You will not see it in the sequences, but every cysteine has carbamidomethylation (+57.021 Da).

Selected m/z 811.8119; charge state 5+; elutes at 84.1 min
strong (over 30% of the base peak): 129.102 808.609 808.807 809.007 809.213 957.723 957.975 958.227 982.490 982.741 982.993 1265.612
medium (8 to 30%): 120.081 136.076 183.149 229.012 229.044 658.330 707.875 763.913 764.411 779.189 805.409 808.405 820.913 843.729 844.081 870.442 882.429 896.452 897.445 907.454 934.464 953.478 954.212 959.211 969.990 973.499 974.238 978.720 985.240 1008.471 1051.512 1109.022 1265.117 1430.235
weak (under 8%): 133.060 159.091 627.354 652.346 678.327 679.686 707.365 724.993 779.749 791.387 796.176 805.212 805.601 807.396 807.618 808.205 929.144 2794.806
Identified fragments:
ion	m/z
immonium F	120.081
immonium Y	136.076
immonium W	159.091
b(11)(2+)	627.354
y(6)	678.327
b(12)(2+)	707.365
b(13)(2+)	763.913
b(13)(2+) isotope	764.411
p-H2O(5+)	808.205
p-NH3(5+)	808.405
p-NH3(5+) isotope	808.609
p-NH3(5+) 2nd isotope	808.807
p-NH3(5+) 3rd isotope	809.007
b(25)(3+)	929.144
y(17)(2+)	934.464
y(18)(2+)	969.990
y(9)	1008.471
y(19)(2+)	1051.512
y(20)(2+)	1109.022
y(23)(2+)	1265.117
y(23)(2+) isotope	1265.612
Leading candidate: KVSVNERVMPICLPSKDYAEVGRVGYVSGWGRNANF (good)
Molecular formula: C179H280N52O52S2
Mass error: -1.8 ppm
Intensity explained: 32%
Bonds covered: 10 of 35
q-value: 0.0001
Taxon: Homo sapiens
Observed mass: 4054.023 Da
Residues whose order the peaks leave open: K1-I11, P14-K16, E20-G25, Y26-V27, S28-W30, G31-F36

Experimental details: The sample comes from Homo sapiens. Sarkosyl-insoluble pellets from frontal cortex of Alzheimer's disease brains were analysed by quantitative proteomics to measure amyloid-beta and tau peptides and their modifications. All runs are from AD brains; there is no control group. Sample details: material: frontal cortex; clinical group: Alzheimer's disease. Protease: Lys-N. The peptide ions were fragmented by HCD; the mass spectrometer was Orbitrap Eclipse.